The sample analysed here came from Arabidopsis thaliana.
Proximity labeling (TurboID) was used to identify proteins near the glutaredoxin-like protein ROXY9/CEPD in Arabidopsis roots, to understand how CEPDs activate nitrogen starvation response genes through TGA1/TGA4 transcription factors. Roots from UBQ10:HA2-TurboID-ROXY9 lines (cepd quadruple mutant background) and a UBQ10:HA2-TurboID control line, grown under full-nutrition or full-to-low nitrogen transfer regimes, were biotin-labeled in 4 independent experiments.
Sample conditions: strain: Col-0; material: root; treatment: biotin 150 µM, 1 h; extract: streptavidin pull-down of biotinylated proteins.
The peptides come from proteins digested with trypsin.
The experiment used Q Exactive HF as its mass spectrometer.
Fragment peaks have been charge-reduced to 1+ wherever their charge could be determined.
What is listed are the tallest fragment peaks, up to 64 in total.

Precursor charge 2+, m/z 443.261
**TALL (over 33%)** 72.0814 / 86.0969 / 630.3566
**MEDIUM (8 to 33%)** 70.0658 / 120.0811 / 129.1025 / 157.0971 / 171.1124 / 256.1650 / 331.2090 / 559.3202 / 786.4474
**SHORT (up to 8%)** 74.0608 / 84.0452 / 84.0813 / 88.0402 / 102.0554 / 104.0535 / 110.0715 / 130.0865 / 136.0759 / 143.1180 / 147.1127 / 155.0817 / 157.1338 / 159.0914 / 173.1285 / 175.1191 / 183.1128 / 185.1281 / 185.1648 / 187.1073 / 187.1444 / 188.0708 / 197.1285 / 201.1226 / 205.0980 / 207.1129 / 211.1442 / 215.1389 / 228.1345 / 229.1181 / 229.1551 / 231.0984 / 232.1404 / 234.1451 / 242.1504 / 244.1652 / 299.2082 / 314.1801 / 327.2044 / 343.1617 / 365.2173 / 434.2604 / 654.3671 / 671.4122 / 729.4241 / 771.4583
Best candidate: VGVADIVGR
Confidence: 99%
Monoisotopic mass: 884.5080 Da
Matched intensity: 75%
Bond coverage: 7 of 8
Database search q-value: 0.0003
Precursor neutral mass: 884.507 Da
Order not shown by the fragments: D5-I6
Ions assigned:
175.1191,y1+
232.1404,y2+
331.2090,y3+
559.3202,y5+
630.3566,y6+
729.4241,y7+
365.2173,y7++
786.4474,y8+
157.0971,b2+
256.1650,b3+
327.2044,b4+
314.1801,y3-NH3+
129.1025,a2+
299.2082,a4+
434.2604,p-H2O++
143.1180,int. VA-CO
171.1124,int. VA
201.1226,int. DI-CO
228.1345,int. GVA
229.1181,int. DI
343.1617,int. GVAD
72.0814,imm V
86.0969,imm L/I
88.0402,imm D